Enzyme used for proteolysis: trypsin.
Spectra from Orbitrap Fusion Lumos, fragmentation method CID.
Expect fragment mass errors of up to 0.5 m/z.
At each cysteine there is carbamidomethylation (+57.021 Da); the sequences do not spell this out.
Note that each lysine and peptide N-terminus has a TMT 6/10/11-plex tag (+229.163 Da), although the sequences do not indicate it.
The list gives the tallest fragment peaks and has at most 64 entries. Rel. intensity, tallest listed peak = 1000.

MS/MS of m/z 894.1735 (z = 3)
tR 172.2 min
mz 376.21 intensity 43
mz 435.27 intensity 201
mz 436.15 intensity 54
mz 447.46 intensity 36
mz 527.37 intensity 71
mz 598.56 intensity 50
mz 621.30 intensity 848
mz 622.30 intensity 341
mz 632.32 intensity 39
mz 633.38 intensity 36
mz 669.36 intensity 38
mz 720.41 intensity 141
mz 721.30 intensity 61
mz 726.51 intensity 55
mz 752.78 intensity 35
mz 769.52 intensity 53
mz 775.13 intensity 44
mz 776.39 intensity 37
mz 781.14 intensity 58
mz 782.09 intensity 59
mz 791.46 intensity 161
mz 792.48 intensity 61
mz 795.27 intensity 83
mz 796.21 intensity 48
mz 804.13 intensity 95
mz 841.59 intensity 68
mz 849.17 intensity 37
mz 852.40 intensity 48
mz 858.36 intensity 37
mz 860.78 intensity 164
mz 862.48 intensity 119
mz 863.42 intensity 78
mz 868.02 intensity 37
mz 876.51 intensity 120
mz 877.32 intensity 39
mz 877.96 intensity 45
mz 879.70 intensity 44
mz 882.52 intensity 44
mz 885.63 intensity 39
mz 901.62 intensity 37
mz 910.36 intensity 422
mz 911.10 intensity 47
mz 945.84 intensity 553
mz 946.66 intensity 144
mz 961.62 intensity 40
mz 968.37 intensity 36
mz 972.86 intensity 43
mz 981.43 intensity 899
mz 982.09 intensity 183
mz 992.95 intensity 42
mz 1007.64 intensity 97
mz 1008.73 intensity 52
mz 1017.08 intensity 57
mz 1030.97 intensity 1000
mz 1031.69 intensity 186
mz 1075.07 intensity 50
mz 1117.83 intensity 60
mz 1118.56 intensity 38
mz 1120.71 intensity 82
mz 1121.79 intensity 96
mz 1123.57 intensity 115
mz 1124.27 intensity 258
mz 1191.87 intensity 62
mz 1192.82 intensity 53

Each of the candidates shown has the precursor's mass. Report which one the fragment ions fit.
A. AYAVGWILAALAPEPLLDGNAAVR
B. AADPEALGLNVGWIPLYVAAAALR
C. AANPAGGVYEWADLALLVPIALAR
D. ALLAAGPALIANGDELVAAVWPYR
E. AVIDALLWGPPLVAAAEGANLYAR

Candidate D. How many b and y ions match? 1 for A, 0 for B, 3 for C, 15 for D and 1 for E.

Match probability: 99%
Marked peaks:
- y3, 435.27
- y4, 621.30
- y5, 720.41
- y6, 791.46
- y7, 862.48
- y8, 961.62
- y14 2+, 781.14
- b3, 527.37
- b4, 598.56
- b6, 726.51
- b9, 1007.64
- b10, 1120.71
- b11, 1191.87
- b15 2+, 804.13
- b16 2+, 860.78
- b17 2+, 910.36
- b18 2+, 945.84
- b19 2+, 981.43
- b20 2+, 1030.97
- b21 2+, 1123.57
- b8-H2O, 876.51
- y3 isotope, 436.15
- y4 isotope, 622.30
- y5 isotope, 721.30
- y6 isotope, 792.48
- y7 isotope, 863.42
- b8-H2O isotope, 877.32
- b9 isotope, 1008.73
- b11 isotope, 1192.82